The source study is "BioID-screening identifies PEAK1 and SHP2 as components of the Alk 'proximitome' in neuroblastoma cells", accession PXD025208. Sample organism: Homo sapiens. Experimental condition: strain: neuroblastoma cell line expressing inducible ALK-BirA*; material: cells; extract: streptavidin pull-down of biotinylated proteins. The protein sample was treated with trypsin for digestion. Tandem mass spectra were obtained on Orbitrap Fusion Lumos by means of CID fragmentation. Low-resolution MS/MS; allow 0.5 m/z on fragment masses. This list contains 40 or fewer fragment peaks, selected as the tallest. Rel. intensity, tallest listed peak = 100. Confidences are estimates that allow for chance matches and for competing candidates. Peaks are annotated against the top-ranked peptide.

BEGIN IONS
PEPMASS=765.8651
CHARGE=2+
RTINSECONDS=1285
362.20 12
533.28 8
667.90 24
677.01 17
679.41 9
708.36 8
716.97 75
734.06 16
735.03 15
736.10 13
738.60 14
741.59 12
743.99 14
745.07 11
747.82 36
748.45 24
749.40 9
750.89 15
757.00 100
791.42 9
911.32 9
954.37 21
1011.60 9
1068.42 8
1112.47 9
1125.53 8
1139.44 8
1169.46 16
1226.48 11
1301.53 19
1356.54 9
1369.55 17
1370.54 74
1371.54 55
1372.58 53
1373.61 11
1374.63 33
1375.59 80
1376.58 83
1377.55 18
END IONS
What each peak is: 911.32 y_11; 1112.47 y_14; 1169.46 y_15; 362.20 b_1; 533.28 b_4; 791.42 b_8; 954.37 b_9; 1068.42 b_11; 1125.53 b_12; 1356.54 b_15; 757.00 precursor-H2O 2+
Peptide call: [TMTpro]-GGGGSGGGYGGGSGSR
Estimated probability: 99%
Elemental formula: C54[13C]7H96N20[15N]2O24
Bond coverage: 9 of 15
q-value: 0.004
Species: Homo sapiens
Specificity: one end was not made by the enzyme